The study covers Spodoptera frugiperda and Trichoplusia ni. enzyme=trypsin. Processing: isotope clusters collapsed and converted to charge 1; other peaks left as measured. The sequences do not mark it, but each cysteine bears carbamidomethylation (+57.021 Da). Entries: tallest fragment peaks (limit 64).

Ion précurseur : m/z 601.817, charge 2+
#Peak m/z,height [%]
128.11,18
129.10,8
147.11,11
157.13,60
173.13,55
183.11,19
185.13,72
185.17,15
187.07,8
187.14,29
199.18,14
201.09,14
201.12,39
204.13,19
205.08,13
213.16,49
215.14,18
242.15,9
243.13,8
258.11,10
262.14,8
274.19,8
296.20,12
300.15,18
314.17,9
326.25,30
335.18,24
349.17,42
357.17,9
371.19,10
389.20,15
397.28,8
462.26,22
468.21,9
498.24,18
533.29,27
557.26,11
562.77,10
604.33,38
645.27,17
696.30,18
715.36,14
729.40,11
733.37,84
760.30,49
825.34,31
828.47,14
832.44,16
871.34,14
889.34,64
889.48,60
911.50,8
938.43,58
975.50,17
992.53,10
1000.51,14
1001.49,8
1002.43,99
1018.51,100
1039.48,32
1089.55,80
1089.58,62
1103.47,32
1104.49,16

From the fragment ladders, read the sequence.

From precursor m/z 601.817 and charge 2+, the neutral mass comes to 1201.619 Da.

y series, read from the C-terminus, beginning at water plus a proton (19.018):
y1 147.11: +128.09 = K
y2 262.14: +115.03 = D
y3 349.17: +87.03 = S
y4 462.26: +113.09 = L/I
y5 533.29: +71.03 = A
y6 604.33: +71.04 = A
y7 733.37: +129.04 = E
y8 832.44: +99.07 = V
y9 889.48: +57.04 = G
y10 1018.51: +129.03 = E
y11 1089.55: +71.04 = A
Gap between the last y ion and the whole peptide (MH+): 113.08 = L/I

b series from the N-terminal end, starting value H+ (1.007):
b2 185.13: +184.12 = a gap (could be A + L/I, in either order)
b3 314.17: +129.04 = E
b4 371.19: +57.02 = G

The matched peptide is LAEGVEAAISDK, calculated mass 1201.619 Da. The ladders do not distinguish L from I.

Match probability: 0.99
Assignments:
129.10 → y1-H2O
147.11 → y1
157.13 → a2
185.13 → b2
258.11 → AEG internal
262.14 → y2
300.15 → VEA internal
314.17 → b3
349.17 → y3
371.19 → b4
462.26 → y4
533.29 → y5
604.33 → y6
715.36 → y7-H2O
733.37 → y7
832.44 → y8
889.48 → y9
1000.51 → y10-H2O
1001.49 → y10-NH3
1018.51 → y10
1089.55 → y11